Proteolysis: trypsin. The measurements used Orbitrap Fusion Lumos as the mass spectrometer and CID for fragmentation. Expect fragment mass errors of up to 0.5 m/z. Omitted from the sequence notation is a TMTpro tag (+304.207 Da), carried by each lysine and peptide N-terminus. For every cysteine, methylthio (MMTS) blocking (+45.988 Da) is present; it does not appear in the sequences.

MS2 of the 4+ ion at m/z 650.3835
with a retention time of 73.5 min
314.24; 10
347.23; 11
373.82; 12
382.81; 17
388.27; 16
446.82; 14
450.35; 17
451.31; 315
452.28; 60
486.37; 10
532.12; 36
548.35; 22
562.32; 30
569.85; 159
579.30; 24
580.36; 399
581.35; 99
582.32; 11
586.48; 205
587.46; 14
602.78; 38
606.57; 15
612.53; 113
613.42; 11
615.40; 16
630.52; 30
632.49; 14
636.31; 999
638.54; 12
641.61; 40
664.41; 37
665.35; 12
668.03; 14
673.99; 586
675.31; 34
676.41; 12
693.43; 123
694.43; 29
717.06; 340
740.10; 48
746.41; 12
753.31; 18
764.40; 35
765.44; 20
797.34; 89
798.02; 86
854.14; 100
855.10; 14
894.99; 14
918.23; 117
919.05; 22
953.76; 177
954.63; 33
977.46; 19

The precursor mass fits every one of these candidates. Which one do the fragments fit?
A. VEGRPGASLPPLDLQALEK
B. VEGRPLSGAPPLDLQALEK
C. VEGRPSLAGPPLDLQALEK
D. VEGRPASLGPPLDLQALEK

A fits best.

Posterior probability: 99%
Explained peaks: 451.31: y1; 452.28: y1 isotope; 580.36: y2; 581.35: y2 isotope; 586.48: b9++; 693.43: y3; 694.43: y3 isotope; 740.10: b12++; 764.40: y4; 765.44: y4 isotope; 797.34: b13++; 854.14: b14++; 918.23: b15++ or y15-H2O++; 953.76: b16++